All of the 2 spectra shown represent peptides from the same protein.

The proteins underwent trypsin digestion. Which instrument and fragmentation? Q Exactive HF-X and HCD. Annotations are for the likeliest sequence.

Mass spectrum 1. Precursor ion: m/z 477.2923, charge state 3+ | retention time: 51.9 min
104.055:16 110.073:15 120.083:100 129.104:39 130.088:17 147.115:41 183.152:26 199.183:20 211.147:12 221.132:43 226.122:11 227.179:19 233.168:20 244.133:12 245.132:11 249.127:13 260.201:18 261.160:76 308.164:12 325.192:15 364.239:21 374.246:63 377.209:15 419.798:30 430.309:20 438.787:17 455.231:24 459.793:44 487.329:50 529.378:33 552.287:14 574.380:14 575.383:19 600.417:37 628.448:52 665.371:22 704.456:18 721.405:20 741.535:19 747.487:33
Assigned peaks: y1 +K 147.115, y2 +N 261.160, y3 +I 374.246, y4 +I 487.329, y5 +L 600.417, y6 +F 747.487, y1-H2O 129.104, y1-NH3 130.088, y2-NH3 244.133, b4-H2O 455.231, b5-H2O 552.287, b6-H2O 665.371, int PI-CO 183.152, int LI-CO 199.183, int PI 211.147, int LI 227.179, imm. F 120.083
Peptide candidates:
* ENKTPIFLIINK (prob. 99%)
Another precursor seems to contribute: NPLVVGILK (2+), giving y2 260.201, b3 325.192, y4 430.309, y5 529.378, y6 628.448, y7 741.535

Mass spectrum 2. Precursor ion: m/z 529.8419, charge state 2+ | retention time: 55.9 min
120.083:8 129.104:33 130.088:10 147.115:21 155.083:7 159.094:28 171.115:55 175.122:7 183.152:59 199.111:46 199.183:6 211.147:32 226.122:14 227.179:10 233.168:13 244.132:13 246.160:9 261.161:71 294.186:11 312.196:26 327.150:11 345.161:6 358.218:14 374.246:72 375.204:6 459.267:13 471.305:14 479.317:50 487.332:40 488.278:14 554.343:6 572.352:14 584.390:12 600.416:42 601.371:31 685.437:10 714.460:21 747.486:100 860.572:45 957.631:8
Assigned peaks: y1 +K 147.115, y2 +N 261.161, y3 +I 374.246, y4 +I 487.332, y5 +L 600.416, y6 +F 747.486, y7 +I 860.572, y8 +P 957.631, y8^2+ 479.317, b2 +TP 199.111, b3 +I 312.196, b4 +F 459.267, b5 +L 572.352, b6 +I 685.437, y1-H2O 129.104, y1-NH3 130.088, y2-NH3 244.132, b3-H2O 294.186, b5-H2O 554.343, a2 171.115, int PI-CO 183.152, int LI-CO 199.183, int PI 211.147, int LI 227.179, int PIF 358.218, int PIFL 471.305, int PIFLI 584.390, imm. F 120.083
Peptide candidates:
* TPIFLIINK (prob. 99%)
Another precursor seems to contribute: GTWLLLEAR (2+), giving y1 175.122, y2 246.160, b3 345.161, y3 375.204, y5 601.371, y6 714.460

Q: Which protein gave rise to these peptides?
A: GTPase Era (era, A0AAW8RC94, Carnobacterium divergens).

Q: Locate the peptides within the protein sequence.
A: ENKTPIFLIINK (112-123), TPIFLIINK (115-123).

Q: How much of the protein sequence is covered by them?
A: Coverage 4% (12/299 residues).